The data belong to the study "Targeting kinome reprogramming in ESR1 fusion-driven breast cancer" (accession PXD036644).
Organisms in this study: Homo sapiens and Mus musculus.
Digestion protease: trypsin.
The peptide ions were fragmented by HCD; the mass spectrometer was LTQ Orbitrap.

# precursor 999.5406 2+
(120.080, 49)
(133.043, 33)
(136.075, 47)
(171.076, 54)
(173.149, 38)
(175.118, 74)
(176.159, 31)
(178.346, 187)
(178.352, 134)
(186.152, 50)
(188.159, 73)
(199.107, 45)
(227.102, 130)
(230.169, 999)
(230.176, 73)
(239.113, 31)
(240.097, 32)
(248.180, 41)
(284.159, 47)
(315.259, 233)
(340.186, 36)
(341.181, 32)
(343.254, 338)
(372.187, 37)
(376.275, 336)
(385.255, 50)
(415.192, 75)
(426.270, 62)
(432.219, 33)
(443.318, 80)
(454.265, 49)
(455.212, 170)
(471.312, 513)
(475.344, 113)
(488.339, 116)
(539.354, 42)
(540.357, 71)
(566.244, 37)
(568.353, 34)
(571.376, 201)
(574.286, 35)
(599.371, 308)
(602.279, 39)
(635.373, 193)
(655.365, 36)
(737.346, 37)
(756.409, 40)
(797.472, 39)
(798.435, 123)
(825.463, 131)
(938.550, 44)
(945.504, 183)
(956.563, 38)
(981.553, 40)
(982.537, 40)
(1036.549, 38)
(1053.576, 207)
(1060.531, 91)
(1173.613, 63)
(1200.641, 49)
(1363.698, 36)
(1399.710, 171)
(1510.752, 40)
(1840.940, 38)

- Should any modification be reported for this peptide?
  Yes. Mods: a TMT 6/10/11-plex tag on the N-terminus, carbamidomethylation on C10 and a TMT 6/10/11-plex tag on K12.

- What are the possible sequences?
  [+229.1629]-IQQPELDFYC[+57.0215]VK[+229.1629], 0.99

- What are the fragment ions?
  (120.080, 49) [immonium F]
(133.043, 33) [immonium C(cam)]
(136.075, 47) [immonium Y]
(171.076, 54) [?]
(173.149, 38) [?]
(175.118, 74) [?]
(176.159, 31) [?]
(178.346, 187) [?]
(178.352, 134) [?]
(186.152, 50) [?]
(188.159, 73) [?]
(199.107, 45) [PE-CO internal]
(227.102, 130) [PE internal]
(230.169, 999) [intact tag]
(230.176, 73) [?]
(239.113, 31) [?]
(240.097, 32) [?]
(248.180, 41) [?]
(284.159, 47) [?]
(315.259, 233) [a1]
(340.186, 36) [PEL internal]
(341.181, 32) [?]
(343.254, 338) [b1]
(372.187, 37) [?]
(376.275, 336) [y1]
(385.255, 50) [?]
(415.192, 75) [?]
(426.270, 62) [?]
(432.219, 33) [?]
(443.318, 80) [a2]
(454.265, 49) [?]
(455.212, 170) [PELD internal]
(471.312, 513) [b2]
(475.344, 113) [y2]
(488.339, 116) [?]
(539.354, 42) [?]
(540.357, 71) [?]
(566.244, 37) [?]
(568.353, 34) [?]
(571.376, 201) [a3]
(574.286, 35) [?]
(599.371, 308) [b3]
(602.279, 39) [PELDF internal]
(635.373, 193) [y3]
(655.365, 36) [?]
(737.346, 37) [?]
(756.409, 40) [?]
(797.472, 39) [a5]
(798.435, 123) [y4]
(825.463, 131) [b5]
(938.550, 44) [b6]
(945.504, 183) [y5]
(956.563, 38) [?]
(981.553, 40) [?]
(982.537, 40) [?]
(1036.549, 38) [b7-NH3]
(1053.576, 207) [b7]
(1060.531, 91) [y6]
(1173.613, 63) [y7]
(1200.641, 49) [b8]
(1363.698, 36) [b9]
(1399.710, 171) [y9]
(1510.752, 40) [y10-NH3]
(1840.940, 38) [?]